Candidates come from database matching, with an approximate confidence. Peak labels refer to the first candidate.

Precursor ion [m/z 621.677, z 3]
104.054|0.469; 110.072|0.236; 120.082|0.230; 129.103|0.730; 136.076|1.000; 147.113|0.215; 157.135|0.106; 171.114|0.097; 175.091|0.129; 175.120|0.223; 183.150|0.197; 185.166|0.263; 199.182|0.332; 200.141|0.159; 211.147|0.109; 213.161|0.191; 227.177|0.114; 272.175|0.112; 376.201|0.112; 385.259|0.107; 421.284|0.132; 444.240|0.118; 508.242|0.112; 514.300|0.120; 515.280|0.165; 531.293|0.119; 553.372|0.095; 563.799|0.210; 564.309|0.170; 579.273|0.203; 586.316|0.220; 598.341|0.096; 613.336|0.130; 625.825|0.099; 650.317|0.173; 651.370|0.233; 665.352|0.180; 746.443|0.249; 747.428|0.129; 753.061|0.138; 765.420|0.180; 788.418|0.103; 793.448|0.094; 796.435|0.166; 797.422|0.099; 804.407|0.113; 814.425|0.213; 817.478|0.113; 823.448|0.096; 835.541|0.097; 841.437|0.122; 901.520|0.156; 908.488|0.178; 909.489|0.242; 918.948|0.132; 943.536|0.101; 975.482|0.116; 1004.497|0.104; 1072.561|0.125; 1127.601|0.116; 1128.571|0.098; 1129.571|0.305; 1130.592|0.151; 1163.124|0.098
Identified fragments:
m/z 110.072: imm(H)
m/z 120.082: imm(F)
m/z 129.103: y1-H2O
m/z 136.076: imm(Y)
m/z 147.113: y1
m/z 531.293: y9-H2O++
m/z 564.309: y14+++
m/z 746.443: y6
m/z 796.435: y13++
m/z 1004.497: b9
What it could be:
  ATVHDFLGYLDKVEKK: very likely, 90%
Mods: none; Share of listed intensity explained: 28%; Protein's organism: Acididesulfobacillus acetoxydans; Order taken from the database: A1-T2, H4-Y9, D11-K15

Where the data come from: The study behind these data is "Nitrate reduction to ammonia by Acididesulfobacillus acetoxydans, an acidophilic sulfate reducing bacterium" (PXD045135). The biological source of the sample is Acididesulfobacillus acetoxydans. Sample conditions: strain: DSM 29876; material: cells; medium: anoxic basal medium with glycerol and yeast extract; time: mid-exponential phase; treatment: nitrate as electron acceptor (20 mM nitrate). Enzyme used for proteolysis: trypsin. Measured on Orbitrap Exploris 480 (HCD).